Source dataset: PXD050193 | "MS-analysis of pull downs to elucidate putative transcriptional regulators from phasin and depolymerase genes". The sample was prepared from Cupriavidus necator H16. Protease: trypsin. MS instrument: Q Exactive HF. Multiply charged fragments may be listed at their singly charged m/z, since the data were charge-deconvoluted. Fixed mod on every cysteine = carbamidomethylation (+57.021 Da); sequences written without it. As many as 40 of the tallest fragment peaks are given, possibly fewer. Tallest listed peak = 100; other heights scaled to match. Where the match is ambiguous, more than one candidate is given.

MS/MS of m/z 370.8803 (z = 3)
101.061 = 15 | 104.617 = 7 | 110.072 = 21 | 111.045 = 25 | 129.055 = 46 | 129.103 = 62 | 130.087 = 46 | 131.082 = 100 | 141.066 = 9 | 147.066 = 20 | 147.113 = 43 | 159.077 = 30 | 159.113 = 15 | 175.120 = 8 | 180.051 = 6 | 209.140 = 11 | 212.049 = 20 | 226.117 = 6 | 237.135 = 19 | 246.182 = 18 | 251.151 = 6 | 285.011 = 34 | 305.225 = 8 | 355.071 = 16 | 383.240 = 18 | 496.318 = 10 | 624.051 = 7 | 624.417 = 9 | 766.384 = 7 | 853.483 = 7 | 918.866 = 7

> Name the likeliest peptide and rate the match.
VSANDKIHVK, probability 0.99

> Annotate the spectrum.
110.072 -> imm. H, 129.103 -> y1-H2O, 130.087 -> y1-NH3, 147.113 -> y1, 159.113 -> a2, 246.182 -> y2, 383.240 -> y3, 496.318 -> y4, 624.417 -> y5, 853.483 -> y7

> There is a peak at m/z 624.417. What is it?
At m/z 624.417 the ion is y5, which denotes the last 5 residues (KIHVK), charge 1+.

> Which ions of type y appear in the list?
y1, y2, y3, y4, y5 and y7.

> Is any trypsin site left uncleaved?
Cleavage did not occur after K6; the total is 1.